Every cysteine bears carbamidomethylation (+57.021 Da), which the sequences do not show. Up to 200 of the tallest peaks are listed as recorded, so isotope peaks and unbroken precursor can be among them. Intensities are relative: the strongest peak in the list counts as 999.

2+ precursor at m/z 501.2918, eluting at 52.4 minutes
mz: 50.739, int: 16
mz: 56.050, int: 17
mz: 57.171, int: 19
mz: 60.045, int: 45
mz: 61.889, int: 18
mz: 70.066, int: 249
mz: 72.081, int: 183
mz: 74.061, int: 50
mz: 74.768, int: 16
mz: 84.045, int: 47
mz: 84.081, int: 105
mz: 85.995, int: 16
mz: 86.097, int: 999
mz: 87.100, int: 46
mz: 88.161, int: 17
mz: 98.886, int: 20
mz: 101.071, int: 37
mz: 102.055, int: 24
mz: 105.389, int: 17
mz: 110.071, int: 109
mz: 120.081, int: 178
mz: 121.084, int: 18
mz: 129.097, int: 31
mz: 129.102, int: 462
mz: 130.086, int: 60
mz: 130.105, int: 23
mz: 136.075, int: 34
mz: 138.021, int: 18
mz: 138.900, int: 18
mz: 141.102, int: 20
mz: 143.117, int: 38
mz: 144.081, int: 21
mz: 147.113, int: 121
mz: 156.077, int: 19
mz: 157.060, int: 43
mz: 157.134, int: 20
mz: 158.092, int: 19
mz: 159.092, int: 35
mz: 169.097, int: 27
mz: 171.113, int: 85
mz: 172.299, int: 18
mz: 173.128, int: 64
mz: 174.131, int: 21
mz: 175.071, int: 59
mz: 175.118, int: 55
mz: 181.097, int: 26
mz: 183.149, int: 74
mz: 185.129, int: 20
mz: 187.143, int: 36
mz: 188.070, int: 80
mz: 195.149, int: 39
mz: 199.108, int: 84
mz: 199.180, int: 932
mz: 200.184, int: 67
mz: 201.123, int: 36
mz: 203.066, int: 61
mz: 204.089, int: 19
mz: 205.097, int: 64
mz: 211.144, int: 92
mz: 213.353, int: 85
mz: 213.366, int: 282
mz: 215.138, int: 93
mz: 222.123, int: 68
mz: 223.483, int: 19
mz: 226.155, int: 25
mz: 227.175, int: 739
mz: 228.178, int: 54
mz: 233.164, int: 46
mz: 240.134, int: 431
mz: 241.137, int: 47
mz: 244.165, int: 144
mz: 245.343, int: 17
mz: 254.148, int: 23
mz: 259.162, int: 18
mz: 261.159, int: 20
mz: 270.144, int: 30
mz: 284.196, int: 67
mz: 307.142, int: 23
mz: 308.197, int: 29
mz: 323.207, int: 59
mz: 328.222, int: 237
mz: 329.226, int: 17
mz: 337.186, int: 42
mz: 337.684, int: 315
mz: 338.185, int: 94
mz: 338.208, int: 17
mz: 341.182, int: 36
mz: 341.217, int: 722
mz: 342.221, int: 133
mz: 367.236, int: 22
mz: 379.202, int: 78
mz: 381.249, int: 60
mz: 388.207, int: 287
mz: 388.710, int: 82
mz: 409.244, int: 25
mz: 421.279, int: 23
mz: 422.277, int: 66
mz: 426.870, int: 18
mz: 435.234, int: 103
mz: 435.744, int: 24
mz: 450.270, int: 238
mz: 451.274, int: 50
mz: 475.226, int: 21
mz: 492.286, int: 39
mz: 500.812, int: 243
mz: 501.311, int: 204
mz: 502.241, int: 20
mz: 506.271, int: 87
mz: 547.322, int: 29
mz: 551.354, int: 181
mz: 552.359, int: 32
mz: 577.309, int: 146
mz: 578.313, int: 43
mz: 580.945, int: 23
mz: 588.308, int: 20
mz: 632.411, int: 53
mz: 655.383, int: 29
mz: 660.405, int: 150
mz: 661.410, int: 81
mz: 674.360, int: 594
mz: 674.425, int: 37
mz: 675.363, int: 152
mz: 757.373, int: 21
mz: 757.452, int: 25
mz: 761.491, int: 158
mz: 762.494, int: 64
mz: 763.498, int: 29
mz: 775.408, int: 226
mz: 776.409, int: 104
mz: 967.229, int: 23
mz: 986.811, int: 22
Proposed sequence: IITPAAPYR
How sure: very high
Other candidates: nothing close
Theoretical neutral mass: 1000.5706 Da
Backbone bonds with an ion: 6 of 8
Taxon: Cryptococcus neoformans
Precursor neutral mass: 1000.569 Da
Residues the ladder does not order: P7-Y8
Identified fragments: 70.07 [P immonium], 74.06 [T immonium], 86.10 [L/I immonium], 87.10 [L/I immonium+i], 136.08 [Y immonium], 141.10 [internal PA-28], 158.09 [y1-17], 169.10 [internal PA], 171.11 [internal TP-28], 175.12 [y1], 181.10 [internal TP-18], 187.14 [internal IT-28], 199.11 [internal TP], 199.18 [a2], 200.18 [a2+i], 215.14 [internal IT], 227.18 [b2], 228.18 [b2+i], 240.13 [internal PAA], 241.14 [internal PAA+i], 270.14 [internal TPA], 328.22 [b3], 329.23 [b3+i], 337.19 [internal PAAP], 337.68 [y6^2], 338.19 [y6^2+i], 341.18 [internal TPAA], 379.20 [y7-18^2], 388.21 [y7^2], 388.71 [y7^2+i], 435.23 [y3], 435.74 [y8-18^2], 492.29 [precursor-18^2], 506.27 [y4], 577.31 [y5], 578.31 [y5+i], 674.36 [y6], 675.36 [y6+i], 775.41 [y7], 776.41 [y7+i]

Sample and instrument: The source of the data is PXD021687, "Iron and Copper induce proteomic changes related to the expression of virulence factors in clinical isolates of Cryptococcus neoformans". The sample analysed here came from Cryptococcus neoformans VNI. Digestion of the proteins employed trypsin. Mass spectrometer used: Q Exactive HF.